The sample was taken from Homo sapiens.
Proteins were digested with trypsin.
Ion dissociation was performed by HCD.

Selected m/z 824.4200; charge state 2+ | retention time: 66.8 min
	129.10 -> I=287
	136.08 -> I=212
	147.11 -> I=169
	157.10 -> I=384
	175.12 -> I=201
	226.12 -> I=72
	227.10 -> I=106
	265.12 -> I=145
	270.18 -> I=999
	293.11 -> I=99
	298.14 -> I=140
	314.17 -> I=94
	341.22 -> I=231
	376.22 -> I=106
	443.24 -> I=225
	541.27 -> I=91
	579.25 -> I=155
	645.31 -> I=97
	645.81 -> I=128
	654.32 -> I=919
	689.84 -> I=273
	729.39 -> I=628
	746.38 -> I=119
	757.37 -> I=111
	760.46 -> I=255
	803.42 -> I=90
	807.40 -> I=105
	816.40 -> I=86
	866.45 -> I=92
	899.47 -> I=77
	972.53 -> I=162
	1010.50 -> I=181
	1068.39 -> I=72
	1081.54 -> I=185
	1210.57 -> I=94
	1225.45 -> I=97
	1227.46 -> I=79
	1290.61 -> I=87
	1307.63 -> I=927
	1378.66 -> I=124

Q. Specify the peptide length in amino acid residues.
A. Residues: 15.

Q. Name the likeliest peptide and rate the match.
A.
1) [Carbamyl]-LLAPEAGSHPQQTQK 0.99

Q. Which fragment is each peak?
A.
mz,ion
147.11,y(1)
376.22,y(3)
729.39,y(6)
866.45,y(7)
1010.50,y(9)
1081.54,y(10)
541.27,y(10)++
1210.57,y(11)
1307.63,y(12)
654.32,y(12)++
1378.66,y(13)
689.84,y(13)++
746.38,y(14)++
157.10,b(1)
270.18,b(2)
341.22,b(3)
1290.61,y(12)-NH3
645.31,y(12)-H2O++
645.81,y(12)-NH3++
129.10,a(1)
226.12,int. PQ
227.10,int. PE
298.14,int. APE
579.25,int. PEAGSH

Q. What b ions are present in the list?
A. b1, b2 and b3.